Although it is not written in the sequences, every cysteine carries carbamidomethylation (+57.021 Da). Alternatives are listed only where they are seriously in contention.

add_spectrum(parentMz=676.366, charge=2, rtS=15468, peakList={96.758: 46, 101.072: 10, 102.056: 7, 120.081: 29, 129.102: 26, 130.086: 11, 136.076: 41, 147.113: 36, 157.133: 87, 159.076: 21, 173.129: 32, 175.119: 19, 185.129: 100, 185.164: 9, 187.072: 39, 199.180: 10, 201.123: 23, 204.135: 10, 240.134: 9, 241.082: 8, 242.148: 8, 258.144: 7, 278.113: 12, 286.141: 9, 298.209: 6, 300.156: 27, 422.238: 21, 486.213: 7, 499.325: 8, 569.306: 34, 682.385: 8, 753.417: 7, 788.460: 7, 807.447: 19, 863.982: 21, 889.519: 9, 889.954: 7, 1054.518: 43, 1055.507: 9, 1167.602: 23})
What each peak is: y1 +K (147.113), y3 +FQ (422.238), y4 +F (569.306), y5 +I (682.385), y6 +A (753.417), y9 +GDE (1054.518), y10 +L (1167.602), b2 +IA (185.129), b3 +L (298.209), y1-H2O (129.102), y1-NH3 (130.086), y2-NH3 (258.144), a2 (157.133), internal ALG (242.148), internal LGD (286.141), immonium Q (101.072), immonium E (102.056), immonium F (120.081)
Peptide: IALGDEAIFFQK
ID confidence: 99%
Calculated mass: 1350.7184 Da
Share of listed intensity explained: 55%
Protein match: dynamin GTPase (TRIADDRAFT_20368, B3RIM2)
Neutral mass: 1350.717 Da

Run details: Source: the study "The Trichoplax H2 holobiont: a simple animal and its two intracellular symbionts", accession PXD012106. Taxon: Trichoplax sp. H2. Experimental condition: material: whole animals. Cleaved with trypsin. MS instrument: Q Exactive | fragmentation: HCD.